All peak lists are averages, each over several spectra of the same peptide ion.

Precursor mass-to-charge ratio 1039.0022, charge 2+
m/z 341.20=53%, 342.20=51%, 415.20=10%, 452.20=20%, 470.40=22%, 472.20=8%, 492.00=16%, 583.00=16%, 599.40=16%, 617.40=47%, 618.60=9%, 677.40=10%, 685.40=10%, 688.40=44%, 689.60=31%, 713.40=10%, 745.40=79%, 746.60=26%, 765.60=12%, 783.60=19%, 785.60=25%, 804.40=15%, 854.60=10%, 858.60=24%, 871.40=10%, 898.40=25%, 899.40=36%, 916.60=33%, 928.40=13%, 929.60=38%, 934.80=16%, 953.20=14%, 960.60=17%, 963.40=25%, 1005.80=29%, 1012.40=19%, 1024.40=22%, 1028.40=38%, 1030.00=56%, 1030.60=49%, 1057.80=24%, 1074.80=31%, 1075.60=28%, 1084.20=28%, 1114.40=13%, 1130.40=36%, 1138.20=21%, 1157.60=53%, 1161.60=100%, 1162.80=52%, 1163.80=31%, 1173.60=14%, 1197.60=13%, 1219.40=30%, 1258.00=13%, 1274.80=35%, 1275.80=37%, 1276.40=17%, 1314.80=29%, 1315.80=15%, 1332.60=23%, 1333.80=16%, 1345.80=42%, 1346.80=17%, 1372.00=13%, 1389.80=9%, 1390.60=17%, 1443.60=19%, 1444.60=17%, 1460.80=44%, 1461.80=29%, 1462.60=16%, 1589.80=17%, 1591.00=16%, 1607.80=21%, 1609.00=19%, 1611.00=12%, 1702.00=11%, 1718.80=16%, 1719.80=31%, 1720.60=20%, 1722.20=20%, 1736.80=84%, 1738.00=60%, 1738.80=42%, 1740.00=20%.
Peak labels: 341.20 is y(3) +PPK | 470.40 is y(4) +E | 688.40 is y(6) +AF | 745.40 is y(7) +G | 858.60 is y(8) +L | 1074.80 is y(10) +DT | 1161.60 is y(11) +S | 1274.80 is y(12) +L | 1345.80 is y(13) +A | 1460.80 is y(14) +D | 916.60 is b(9) | 1219.40 is b(12) +SDT | 1332.60 is b(13) +L | 1389.80 is b(14) +G | 1607.80 is b(16) +AF | 1736.80 is b(17) +E | 415.20 is b(4)-H2O | 898.40 is b(9)-H2O | 1314.80 is b(13)-H2O | 1589.80 is b(16)-H2O | 1718.80 is b(17)-H2O | 599.40 is b(6)-H2O or y(5)-H2O | 617.40 is y(5) or b(6) | 1030.00 is precursor-H2O²⁺ | 746.60 is y(7) isotope | 1315.80 is b(13)-H2O isotope | 1346.80 is y(13) isotope | 1461.80 is y(14) isotope | 1591.00 is b(16)-H2O isotope | 1609.00 is b(16) isotope | 1738.00 is b(17) isotope
ID: TESDALDALSDTLGAFEPPK
Confidence: 0.99
Mods: none; Monoisotopic mass: 2075.9899 Da; Cleavages seen: 10 of 19; Stretches of unproven order: T1-L6, D11-T12, A15-F16, P18-K20

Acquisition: organism=Danio rerio. Ions fragmented via CID. Fragment masses are of low resolution, good to about 0.5 m/z.